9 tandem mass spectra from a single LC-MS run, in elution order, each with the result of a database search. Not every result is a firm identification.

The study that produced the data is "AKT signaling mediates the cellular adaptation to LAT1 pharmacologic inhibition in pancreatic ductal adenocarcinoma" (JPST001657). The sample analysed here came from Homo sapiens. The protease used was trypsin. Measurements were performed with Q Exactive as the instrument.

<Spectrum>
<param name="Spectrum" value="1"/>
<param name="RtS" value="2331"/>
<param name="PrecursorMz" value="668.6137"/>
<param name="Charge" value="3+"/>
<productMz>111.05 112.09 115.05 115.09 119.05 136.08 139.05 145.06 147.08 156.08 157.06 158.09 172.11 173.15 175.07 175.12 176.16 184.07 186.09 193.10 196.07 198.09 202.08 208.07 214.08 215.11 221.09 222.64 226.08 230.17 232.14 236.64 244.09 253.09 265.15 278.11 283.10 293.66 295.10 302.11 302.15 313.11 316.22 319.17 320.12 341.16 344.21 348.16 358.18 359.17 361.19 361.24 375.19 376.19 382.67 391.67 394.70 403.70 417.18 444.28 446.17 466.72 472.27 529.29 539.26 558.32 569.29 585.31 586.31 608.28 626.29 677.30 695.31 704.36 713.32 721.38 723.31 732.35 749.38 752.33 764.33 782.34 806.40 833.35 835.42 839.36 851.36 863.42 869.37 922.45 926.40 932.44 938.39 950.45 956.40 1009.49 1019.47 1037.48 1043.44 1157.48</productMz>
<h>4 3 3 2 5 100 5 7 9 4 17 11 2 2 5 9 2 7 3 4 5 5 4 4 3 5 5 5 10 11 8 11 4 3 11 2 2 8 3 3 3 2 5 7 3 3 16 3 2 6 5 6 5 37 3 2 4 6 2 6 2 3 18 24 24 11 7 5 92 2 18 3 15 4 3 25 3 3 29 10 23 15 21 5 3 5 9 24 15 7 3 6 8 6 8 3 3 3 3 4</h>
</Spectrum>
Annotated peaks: [(112.09, "Imm-R-NH3"), (115.05, "int GG"), (136.08, "Imm-Y"), (145.06, "int GS"), (147.08, "int SS-CO"), (157.06, "int SS-H2O"), (158.09, "y1-NH3"), (175.07, "int SS"), (175.12, "y1"), (184.07, "int GGS-H2O"), (186.09, "int QG"), (193.10, "int GY-CO"), (202.08, "int GGS"), (215.11, "y2-NH3"), (221.09, "int GY"), (230.17, "tag ion"), (232.14, "y2"), (278.11, "int GGY"), (302.15, "y3-NH3"), (316.22, "a1"), (319.17, "y3"), (344.21, "b1"), (348.16, "y7-H3PO4 2+"), (358.18, "y4-H2O"), (359.17, "y4-NH3"), (376.19, "y4"), (391.67, "y8-H3PO4 2+"), (444.28, "a2"), (472.27, "b2"), (529.29, "b3"), (539.26, "y5"), (558.32, "a4"), (569.29, "b4-NH3"), (586.31, "b4"), (608.28, "y6-H2O"), (626.29, "y6"), (695.31, "y7-H3PO4"), (721.38, "a5"), (732.35, "b5-NH3"), (749.38, "b5"), (782.34, "y8-H3PO4"), (806.40, "b6"), (835.42, "a7"), (863.42, "b7"), (869.37, "y9-H3PO4"), (922.45, "a8"), (932.44, "b8-H2O"), (950.45, "b8"), (956.40, "y10-H3PO4"), (1009.49, "a9"), (1019.47, "b9-H2O"), (1037.48, "b9"), (1043.44, "y11-H3PO4"), (1157.48, "y13-H3PO4")]
Candidates, best first: {"[TMT6plex]-NQGGYGGSSSSS[Phospho]SYGSGR": "tentative, 60%", "[TMT6plex]-NQGGYGGSSSS[Phospho]SSYGSGR": "doubtful, 35%"}
The site of the modification is ambiguous.

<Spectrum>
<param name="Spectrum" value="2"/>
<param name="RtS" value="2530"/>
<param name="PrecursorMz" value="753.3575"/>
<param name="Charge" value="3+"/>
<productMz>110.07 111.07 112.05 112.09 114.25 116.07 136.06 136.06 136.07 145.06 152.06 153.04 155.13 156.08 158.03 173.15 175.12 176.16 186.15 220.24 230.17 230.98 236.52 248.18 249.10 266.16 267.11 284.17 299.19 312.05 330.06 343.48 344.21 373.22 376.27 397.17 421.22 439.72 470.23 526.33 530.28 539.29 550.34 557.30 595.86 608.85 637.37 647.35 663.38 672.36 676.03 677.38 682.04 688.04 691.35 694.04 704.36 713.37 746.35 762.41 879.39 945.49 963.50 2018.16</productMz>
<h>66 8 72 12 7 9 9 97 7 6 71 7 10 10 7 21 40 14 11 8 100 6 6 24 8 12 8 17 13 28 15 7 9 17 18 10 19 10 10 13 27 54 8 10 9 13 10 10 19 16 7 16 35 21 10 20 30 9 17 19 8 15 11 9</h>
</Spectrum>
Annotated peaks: [(110.07, "Imm-H"), (112.09, "Imm-R-NH3"), (175.12, "y1"), (230.17, "tag ion"), (344.21, "b1"), (373.22, "y3"), (530.28, "b3"), (539.29, "y5-H3PO4"), (608.85, "b7 2+"), (677.38, "b8 2+"), (746.35, "b5"), (762.41, "b10-H3PO4 2+")]
Candidates, best first: {"[TMT6plex]-NADSEIK[TMT6plex]HST[Phospho]PS[Phospho]PTR": "fairly confident, 90%", "[TMT6plex]-NADSEIK[TMT6plex]HS[Phospho]TPS[Phospho]PTR": "doubtful, 5%"}
The site of the modification is ambiguous.
Modified residues: a TMT 6/10/11-plex tag on the N-terminus, a TMT 6/10/11-plex tag on K7, phosphorylation on T10 and phosphorylation on S12
Error: -1.8 ppm
Cleavages seen: 7 of 14
Residues the ladder does not order: A2-D3, S4-E5, I6-K7, S9-S12, P13-T14

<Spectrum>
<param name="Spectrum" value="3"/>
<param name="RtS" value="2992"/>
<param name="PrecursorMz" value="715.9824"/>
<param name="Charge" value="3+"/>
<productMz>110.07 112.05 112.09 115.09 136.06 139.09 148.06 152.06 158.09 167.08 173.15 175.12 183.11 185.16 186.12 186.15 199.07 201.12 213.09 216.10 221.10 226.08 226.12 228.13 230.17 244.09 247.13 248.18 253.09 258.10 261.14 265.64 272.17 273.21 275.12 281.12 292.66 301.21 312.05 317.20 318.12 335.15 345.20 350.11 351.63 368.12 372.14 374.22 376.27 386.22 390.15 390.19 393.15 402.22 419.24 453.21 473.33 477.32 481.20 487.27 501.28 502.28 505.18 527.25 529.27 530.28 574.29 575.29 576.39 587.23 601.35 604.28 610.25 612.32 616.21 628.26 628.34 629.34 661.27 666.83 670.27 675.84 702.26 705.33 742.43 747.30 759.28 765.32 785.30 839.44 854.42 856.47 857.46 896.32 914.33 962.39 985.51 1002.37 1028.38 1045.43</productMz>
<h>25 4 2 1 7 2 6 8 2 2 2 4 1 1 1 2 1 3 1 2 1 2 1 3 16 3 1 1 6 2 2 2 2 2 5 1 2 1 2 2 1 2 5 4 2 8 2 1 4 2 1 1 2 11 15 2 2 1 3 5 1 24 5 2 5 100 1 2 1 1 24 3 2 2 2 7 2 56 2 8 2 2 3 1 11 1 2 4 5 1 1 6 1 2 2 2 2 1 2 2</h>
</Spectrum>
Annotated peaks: [(110.07, "Imm-H"), (148.06, "y1"), (216.10, "int NE-CO"), (226.08, "int NE-H2O"), (228.13, "int QV"), (230.17, "tag ion"), (244.09, "int NE"), (247.13, "int HH-CO"), (253.09, "int HD"), (261.14, "y2"), (275.12, "int HH"), (317.20, "a1"), (345.20, "b1"), (368.12, "int HDD"), (374.22, "a2"), (390.15, "int HHD"), (402.22, "b2"), (481.20, "int HDDL"), (502.28, "a3"), (505.18, "int HHDD"), (530.28, "b3"), (601.35, "a4"), (610.25, "y5-H2O"), (612.32, "b4-NH3"), (628.26, "y5"), (629.34, "b4"), (742.43, "b5"), (747.30, "y6-H2O"), (765.32, "y6"), (839.44, "b6-NH3"), (856.47, "b6"), (962.39, "y8-H3PO4"), (985.51, "b7")]
Candidates, best first: {"[TMT6plex]-DGQVINETS[Phospho]QHHDDLE": "tentative, 60%", "[TMT6plex]-DGQVINET[Phospho]SQHHDDLE": "doubtful, 35%"}
The site of the modification is ambiguous.

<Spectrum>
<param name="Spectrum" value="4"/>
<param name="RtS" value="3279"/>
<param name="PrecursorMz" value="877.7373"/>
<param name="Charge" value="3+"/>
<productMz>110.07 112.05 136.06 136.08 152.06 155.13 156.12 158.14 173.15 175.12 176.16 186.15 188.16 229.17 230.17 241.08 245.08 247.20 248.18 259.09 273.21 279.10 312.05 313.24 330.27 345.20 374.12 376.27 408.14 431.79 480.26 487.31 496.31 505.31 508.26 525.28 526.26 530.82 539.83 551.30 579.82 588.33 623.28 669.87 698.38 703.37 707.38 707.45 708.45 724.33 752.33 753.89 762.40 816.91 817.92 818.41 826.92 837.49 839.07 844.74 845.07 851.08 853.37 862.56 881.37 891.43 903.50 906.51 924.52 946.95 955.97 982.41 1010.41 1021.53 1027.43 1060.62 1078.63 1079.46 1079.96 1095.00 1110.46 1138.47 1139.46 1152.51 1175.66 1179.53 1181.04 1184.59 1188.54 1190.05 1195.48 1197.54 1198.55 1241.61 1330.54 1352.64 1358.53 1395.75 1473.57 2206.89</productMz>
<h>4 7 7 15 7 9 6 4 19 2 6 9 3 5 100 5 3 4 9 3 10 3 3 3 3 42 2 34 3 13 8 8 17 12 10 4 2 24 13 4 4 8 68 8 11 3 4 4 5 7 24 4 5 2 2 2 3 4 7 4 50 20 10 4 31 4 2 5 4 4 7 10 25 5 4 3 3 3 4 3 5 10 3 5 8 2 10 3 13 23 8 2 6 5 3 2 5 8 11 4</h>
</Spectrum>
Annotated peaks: [(136.08, "Imm-Y"), (230.17, "tag ion"), (241.08, "int EE-H2O"), (245.08, "int DE"), (259.09, "int EE"), (279.10, "int YD"), (345.20, "b1"), (374.12, "int DEE"), (376.27, "y1"), (408.14, "int YDE"), (431.79, "y3 2+"), (480.26, "a2"), (487.31, "y2-H2O"), (496.31, "y4 2+"), (505.31, "y2"), (508.26, "b2"), (530.82, "y5-H3PO4 2+"), (588.33, "y6-H3PO4 2+"), (623.28, "b3"), (669.87, "y7-H3PO4 2+"), (698.38, "y8-H3PO4 2+"), (724.33, "a4"), (752.33, "b4"), (762.40, "y9-H3PO4 2+"), (826.92, "y10-H3PO4 2+"), (845.07, "precursor-H3PO4 3+"), (853.37, "a5"), (881.37, "b5"), (955.97, "y12-H3PO4 2+"), (982.41, "a6"), (1010.41, "b6"), (1138.47, "b7"), (1175.66, "y6-H3PO4"), (1195.48, "b8"), (1395.75, "y8-H3PO4"), (1473.57, "b10")]
Candidates, best first: {"[TMT6plex]-DYDEEEQGYDS[Phospho]EK[TMT6plex]EK[TMT6plex]": "confident, 99%"}
Modified residues: a TMT 6/10/11-plex tag on the N-terminus, phosphorylation on S11, a TMT 6/10/11-plex tag on K13 and a TMT 6/10/11-plex tag on K15
Error: +0.7 ppm
Cleavages seen: 13 of 14
Residues the ladder does not order: Y9-D10

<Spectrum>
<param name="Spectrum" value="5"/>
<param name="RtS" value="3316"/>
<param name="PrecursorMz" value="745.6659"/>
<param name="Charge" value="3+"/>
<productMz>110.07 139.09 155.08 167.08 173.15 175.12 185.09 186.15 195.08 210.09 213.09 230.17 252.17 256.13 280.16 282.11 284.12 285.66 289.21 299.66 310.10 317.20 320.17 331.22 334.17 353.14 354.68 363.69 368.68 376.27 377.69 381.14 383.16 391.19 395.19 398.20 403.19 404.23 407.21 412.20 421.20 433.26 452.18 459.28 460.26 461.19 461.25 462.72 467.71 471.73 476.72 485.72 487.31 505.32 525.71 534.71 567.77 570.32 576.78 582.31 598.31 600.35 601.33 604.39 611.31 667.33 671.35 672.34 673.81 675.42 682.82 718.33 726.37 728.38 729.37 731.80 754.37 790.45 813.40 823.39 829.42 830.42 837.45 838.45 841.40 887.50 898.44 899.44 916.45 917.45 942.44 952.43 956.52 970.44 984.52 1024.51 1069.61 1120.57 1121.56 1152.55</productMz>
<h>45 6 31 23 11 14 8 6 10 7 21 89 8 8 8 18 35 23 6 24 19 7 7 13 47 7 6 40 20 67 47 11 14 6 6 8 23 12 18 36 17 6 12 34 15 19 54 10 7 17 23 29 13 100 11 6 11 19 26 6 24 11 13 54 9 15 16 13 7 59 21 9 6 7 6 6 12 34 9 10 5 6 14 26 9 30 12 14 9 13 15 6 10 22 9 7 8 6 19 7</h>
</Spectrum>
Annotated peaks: [(110.07, "Imm-H"), (185.09, "int PD-CO"), (213.09, "int PD"), (230.17, "tag ion"), (284.12, "int PDA"), (289.21, "a1"), (299.66, "b4 2+"), (317.20, "b1"), (334.17, "b5-H3PO4 2+"), (376.27, "y1"), (377.69, "b6-H3PO4 2+"), (383.16, "b5 2+"), (404.23, "b2"), (421.20, "b7-H3PO4 2+"), (433.26, "a3"), (461.19, "b7-H2O 2+"), (461.25, "b3"), (485.72, "b8-H3PO4 2+"), (487.31, "y2-H2O"), (505.32, "y2"), (525.71, "b8-H2O 2+"), (534.71, "b8 2+"), (570.32, "a4"), (598.31, "b4"), (604.39, "y3"), (667.33, "b5-H3PO4"), (675.42, "y4"), (731.80, "b12-H3PO4 2+"), (754.37, "b6-H3PO4"), (790.45, "y5"), (841.40, "b7-H3PO4"), (887.50, "y6"), (956.52, "y7-H3PO4"), (970.44, "b8-H3PO4"), (1069.61, "y8-H3PO4")]
Candidates, best first: {"[TMT6plex]-SSGHS[Phospho]SSELS[Phospho]PDAVEK[TMT6plex]": "fairly confident, 90%"}
Modified residues: a TMT 6/10/11-plex tag on the N-terminus, phosphorylation on S5, phosphorylation on S10 and a TMT 6/10/11-plex tag on K16
Error: -6.8 ppm
Cleavages seen: 12 of 15
Residues the ladder does not order: S6-E8, L9-S10

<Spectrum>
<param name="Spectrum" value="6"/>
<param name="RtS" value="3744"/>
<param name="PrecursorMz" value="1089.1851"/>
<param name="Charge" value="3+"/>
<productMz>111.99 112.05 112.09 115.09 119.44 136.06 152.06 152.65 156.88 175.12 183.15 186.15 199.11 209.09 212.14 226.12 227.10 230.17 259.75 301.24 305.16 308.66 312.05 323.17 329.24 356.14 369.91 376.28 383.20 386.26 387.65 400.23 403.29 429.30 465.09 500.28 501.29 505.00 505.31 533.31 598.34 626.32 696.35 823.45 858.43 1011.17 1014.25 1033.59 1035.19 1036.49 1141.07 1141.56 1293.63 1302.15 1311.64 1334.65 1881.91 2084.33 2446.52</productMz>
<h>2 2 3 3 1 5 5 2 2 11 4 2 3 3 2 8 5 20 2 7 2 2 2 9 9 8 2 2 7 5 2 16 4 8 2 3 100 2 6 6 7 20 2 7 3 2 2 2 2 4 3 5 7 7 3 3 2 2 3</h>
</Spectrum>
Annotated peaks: [(112.09, "Imm-R-NH3"), (175.12, "y1"), (199.11, "int PE-CO"), (209.09, "int PE-H2O"), (226.12, "int PQ"), (227.10, "int PE"), (230.17, "tag ion"), (301.24, "a1"), (323.17, "int PPQ"), (329.24, "b1"), (356.14, "int PEE"), (383.20, "y3-NH3"), (386.26, "b2"), (400.23, "y3"), (501.29, "b3"), (533.31, "int PPQPL"), (598.34, "b4"), (626.32, "y5"), (823.45, "b6"), (1033.59, "b8")]
Candidates, best first: {"[TMT6plex]-VGDPPQPLPEEPM[Oxidation]EVQGAERAS[Phospho]PEPQR": "fairly confident, 90%"}
Modified residues: a TMT 6/10/11-plex tag on the N-terminus, oxidation on M13 and phosphorylation on S22
Error: +0.3 ppm
Cleavages seen: 9 of 26
Residues the ladder does not order: P5-Q6, P7-L8, P9-S22, P23-E24, P25-Q26

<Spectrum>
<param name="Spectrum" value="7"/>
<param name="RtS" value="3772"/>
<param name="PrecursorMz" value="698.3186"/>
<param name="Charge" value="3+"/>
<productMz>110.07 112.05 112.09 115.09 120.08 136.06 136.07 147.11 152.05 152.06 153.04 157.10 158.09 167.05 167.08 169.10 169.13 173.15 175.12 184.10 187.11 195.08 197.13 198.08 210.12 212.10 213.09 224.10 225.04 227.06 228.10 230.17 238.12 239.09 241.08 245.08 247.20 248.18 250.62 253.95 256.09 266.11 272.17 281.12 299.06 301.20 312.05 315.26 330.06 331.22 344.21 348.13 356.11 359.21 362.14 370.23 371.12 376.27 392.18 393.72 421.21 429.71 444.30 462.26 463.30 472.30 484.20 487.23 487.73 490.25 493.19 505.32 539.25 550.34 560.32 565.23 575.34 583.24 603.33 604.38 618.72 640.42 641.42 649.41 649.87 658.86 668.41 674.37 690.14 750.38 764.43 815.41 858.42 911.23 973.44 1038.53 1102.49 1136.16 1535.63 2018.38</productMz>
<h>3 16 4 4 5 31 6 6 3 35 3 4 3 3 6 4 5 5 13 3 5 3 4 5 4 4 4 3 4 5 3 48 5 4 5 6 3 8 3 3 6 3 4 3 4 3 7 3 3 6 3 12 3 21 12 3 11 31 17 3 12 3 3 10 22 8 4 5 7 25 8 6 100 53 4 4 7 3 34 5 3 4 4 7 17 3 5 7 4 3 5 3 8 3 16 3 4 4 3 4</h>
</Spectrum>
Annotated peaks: [(230.17, "tag ion"), (331.22, "a1"), (359.21, "b1"), (376.27, "y1"), (462.26, "a2"), (463.30, "y2"), (490.25, "b2"), (550.34, "y3"), (575.34, "a3"), (603.33, "b3"), (649.41, "y4"), (674.37, "b4"), (764.43, "y5"), (858.42, "b6-H3PO4"), (973.44, "b7-H3PO4"), (1102.49, "b8-H3PO4")]
Candidates, best first: {"[TMT6plex]-EMLAS[Phospho]DDEEDVSSK[TMT6plex]": "confident, 99%"}
Modified residues: a TMT 6/10/11-plex tag on the N-terminus, phosphorylation on S5 and a TMT 6/10/11-plex tag on K14
Error: +0.7 ppm
Cleavages seen: 9 of 13
Residues the ladder does not order: S5-E9

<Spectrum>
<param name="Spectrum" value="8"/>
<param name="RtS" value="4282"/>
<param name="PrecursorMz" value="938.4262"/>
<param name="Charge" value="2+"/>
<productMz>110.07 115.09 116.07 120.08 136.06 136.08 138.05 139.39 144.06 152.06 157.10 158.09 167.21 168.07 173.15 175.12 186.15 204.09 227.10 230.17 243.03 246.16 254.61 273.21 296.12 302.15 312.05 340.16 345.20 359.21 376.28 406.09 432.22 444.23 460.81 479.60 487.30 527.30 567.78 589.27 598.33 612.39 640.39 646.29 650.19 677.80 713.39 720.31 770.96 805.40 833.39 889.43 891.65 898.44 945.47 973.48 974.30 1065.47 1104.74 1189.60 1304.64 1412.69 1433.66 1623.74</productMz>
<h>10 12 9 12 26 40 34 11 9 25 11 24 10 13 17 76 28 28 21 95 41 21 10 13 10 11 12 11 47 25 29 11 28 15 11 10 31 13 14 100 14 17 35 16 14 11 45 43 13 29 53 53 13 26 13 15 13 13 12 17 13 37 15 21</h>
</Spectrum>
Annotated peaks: [(136.08, "Imm-Y"), (158.09, "y1-NH3"), (175.12, "y1"), (230.17, "tag ion"), (345.20, "b1"), (487.30, "y4"), (589.27, "b3"), (598.33, "y5-H2O"), (713.39, "y6"), (720.31, "b4"), (805.40, "a5"), (833.39, "b5"), (889.43, "precursor-H3PO4 2+"), (945.47, "y8-H3PO4"), (1065.47, "b7-H3PO4"), (1189.60, "y10-H3PO4"), (1304.64, "y11-H3PO4"), (1433.66, "y12-H3PO4")]
Candidates, best first: {"[TMT6plex]-DEDMLYS[Phospho]PELAQR": "confident, 99%"}
Modified residues: a TMT 6/10/11-plex tag on the N-terminus and phosphorylation on S7
Error: +2.9 ppm
Cleavages seen: 7 of 12
Residues the ladder does not order: E2-D3, Y6-S7, P8-E9, L10-Q12

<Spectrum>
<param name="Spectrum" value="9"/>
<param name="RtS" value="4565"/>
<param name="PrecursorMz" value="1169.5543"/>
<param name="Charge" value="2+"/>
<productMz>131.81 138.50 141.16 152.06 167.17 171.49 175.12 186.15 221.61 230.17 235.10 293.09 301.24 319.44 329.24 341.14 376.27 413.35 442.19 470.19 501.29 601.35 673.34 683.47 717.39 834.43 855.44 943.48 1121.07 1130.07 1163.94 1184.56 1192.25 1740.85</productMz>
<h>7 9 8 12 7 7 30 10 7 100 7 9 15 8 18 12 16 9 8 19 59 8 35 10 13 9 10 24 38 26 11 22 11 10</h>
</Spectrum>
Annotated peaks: [(175.12, "y1"), (230.17, "tag ion"), (301.24, "a1"), (329.24, "b1"), (341.14, "int PEN"), (470.19, "int PENE"), (501.29, "b3"), (673.34, "b5"), (717.39, "y6"), (855.44, "b7-H3PO4"), (943.48, "y8"), (1184.56, "b10-H3PO4")]
Candidates, best first: {"[TMT6plex]-VGDGDLS[Phospho]AEEIPENEVSLR": "fairly confident, 90%"}
Modified residues: a TMT 6/10/11-plex tag on the N-terminus and phosphorylation on S7
Error: +0.0 ppm
Cleavages seen: 6 of 18
Residues the ladder does not order: G2-D3, G4-D5, L6-I11, P12-E13, N14-L18